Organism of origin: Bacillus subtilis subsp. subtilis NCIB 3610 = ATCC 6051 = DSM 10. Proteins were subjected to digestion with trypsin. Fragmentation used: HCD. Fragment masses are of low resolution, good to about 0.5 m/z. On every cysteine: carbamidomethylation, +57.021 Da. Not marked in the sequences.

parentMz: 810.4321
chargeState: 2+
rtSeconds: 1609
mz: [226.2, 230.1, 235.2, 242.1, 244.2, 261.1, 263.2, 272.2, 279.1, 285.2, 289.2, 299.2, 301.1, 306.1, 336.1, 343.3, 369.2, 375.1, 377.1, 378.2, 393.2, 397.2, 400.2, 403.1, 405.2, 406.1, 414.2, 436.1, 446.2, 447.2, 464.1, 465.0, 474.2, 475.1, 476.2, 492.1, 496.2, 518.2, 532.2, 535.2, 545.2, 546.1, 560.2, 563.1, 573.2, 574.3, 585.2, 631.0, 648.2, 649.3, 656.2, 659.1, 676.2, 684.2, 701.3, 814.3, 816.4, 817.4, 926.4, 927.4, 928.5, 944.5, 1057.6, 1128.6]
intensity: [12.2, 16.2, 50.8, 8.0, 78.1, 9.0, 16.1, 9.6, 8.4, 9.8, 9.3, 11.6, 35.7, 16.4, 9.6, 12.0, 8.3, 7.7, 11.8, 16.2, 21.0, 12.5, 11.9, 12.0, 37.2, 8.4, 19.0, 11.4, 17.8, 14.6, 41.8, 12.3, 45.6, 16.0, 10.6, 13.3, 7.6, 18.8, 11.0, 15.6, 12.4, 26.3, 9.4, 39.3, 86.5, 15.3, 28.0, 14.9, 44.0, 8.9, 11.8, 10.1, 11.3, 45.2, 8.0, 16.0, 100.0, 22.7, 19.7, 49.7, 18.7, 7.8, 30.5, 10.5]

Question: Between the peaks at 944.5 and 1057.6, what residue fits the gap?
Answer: Gap of 113.1 observed, consistent with residue mass 113.1 for leucine or isoleucine (L/I).

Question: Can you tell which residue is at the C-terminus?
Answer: It is lysine (K).

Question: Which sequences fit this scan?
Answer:
* VYDNAIQPAPHAVPK	confident, 99%

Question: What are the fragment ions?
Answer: 235.2 = a2 | 244.2 = y2 | 263.2 = b2 | 343.3 = y3 | 378.2 = b3 | 397.2 = y4-NH3 | 414.2 = y4 | 464.1 = a4 | 474.2 = b4-H2O | 492.1 = b4 | 535.2 = a5 | 545.2 = b5-H2O | 546.1 = b5-NH3 | 563.1 = b5 | 648.2 = y6 | 649.3 = y6 13C | 659.1 = b6-NH3 | 676.2 = b6 | 701.3 = y7-H2O | 816.4 = y8 | 817.4 = y8 13C | 944.5 = y9 | 1057.6 = y10 | 1128.6 = y11

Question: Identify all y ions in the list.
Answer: y2, y3, y4, y6, y8, y9, y10 and y11.

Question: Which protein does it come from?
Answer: Uncharacterized protein YxeQ (yxeQ, P54956), residues 362 to 376.